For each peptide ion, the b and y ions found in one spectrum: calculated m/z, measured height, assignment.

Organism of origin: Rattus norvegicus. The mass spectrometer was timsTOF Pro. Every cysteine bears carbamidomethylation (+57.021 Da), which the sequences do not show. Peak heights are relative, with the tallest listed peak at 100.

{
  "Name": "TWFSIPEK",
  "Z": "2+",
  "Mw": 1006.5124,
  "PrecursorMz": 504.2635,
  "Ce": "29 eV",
  "peak_mz": [276.1554, 288.1343, 373.2082, 486.2922, 573.3243, 720.3926, 732.3715, 906.4720],
  "RelativeIntensity": [27, 39, 58, 23, 50, 100, 26, 19],
  "ion": ["y2", "b2", "y3", "y4", "y5", "y6", "b6", "y7"]
}

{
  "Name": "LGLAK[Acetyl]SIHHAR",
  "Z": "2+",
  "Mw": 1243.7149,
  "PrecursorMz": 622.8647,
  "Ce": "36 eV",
  "peak_mz": [246.1561, 284.1969, 355.2340, 383.2150, 520.2739, 525.3395, 612.3715, 633.3580, 720.3900, 862.5145, 890.4955, 961.5327, 999.5734, 1074.6167, 1131.6382],
  "RelativeIntensity": [37, 45, 24, 100, 53, 30, 18, 80, 80, 28, 40, 49, 17, 23, 25],
  "ion": ["y2", "b3", "b4", "y3", "y4", "b5", "b6", "y5", "y6", "b8", "y7", "y8", "b9", "y9", "y10"]
}

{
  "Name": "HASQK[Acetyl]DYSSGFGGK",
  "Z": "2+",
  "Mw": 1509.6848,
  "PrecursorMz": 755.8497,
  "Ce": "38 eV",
  "peak_mz": [204.1343, 209.1033, 261.1557, 296.1353, 408.2242, 424.1939, 465.2456, 552.2776, 594.2994, 639.3097, 709.3264, 802.3730, 872.3897, 917.4000, 959.4218, 1046.4537, 1087.5055, 1103.4752, 1215.5641, 1250.5437, 1302.5961, 1307.5651, 1373.6332],
  "RelativeIntensity": [50, 27, 44, 78, 48, 5, 29, 40, 48, 35, 100, 41, 34, 28, 25, 30, 40, 21, 29, 28, 34, 19, 29],
  "ion": ["y2", "b2", "y3", "b3", "y4", "b4", "y5", "y6", "b5", "y7", "b6", "y8", "b7", "y9", "b8", "b9", "y10", "b10", "y11", "b11", "y12", "b12", "y13"]
}

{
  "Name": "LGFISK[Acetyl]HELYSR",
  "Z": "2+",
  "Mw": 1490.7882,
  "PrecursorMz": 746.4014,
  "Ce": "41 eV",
  "peak_mz": [262.1510, 318.1812, 425.2143, 431.2653, 518.2973, 538.2984, 667.3409, 688.4028, 804.3999, 825.4617, 954.5043, 974.5054, 1061.5375, 1067.5884, 1174.6215, 1230.6517, 1317.6837, 1321.6899],
  "RelativeIntensity": [64, 64, 38, 50, 29, 70, 100, 31, 46, 29, 32, 30, 33, 24, 32, 13, 32, 8],
  "ion": ["y2", "b3", "y3", "b4", "b5", "y4", "y5", "b6", "y6", "b7", "b8", "y7", "y8", "b9", "y9", "b10", "b11", "y10"]
}

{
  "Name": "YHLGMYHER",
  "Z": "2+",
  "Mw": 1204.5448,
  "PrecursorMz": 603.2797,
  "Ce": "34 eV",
  "peak_mz": [301.1295, 414.2136, 441.2205, 604.2838, 735.3243, 792.3458, 905.4298, 1031.4403, 1042.4888],
  "RelativeIntensity": [88, 40, 47, 38, 20, 100, 79, 20, 31],
  "ion": ["b2", "b3", "y3", "y4", "y5", "y6", "y7", "b8", "y8"]
}